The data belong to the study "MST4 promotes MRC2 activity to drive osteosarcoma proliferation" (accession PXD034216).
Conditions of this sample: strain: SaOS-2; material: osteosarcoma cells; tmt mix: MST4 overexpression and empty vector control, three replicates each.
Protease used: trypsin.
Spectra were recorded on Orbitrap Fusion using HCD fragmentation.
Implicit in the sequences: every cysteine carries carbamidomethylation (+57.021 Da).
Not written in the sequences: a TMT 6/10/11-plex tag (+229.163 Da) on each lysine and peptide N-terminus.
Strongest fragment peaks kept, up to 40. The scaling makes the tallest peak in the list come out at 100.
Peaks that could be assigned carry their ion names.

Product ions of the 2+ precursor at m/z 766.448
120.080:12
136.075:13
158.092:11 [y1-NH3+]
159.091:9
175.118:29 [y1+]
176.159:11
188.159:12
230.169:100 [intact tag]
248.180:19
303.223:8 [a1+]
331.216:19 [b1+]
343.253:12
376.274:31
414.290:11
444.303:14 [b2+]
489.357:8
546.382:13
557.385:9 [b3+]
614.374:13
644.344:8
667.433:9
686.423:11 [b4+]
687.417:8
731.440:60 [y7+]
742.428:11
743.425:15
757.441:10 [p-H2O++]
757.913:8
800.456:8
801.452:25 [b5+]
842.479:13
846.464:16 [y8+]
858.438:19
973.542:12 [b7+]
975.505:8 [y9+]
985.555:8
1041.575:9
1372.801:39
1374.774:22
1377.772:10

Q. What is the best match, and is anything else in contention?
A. TLLEN[Deamidated]TAITIGR, secure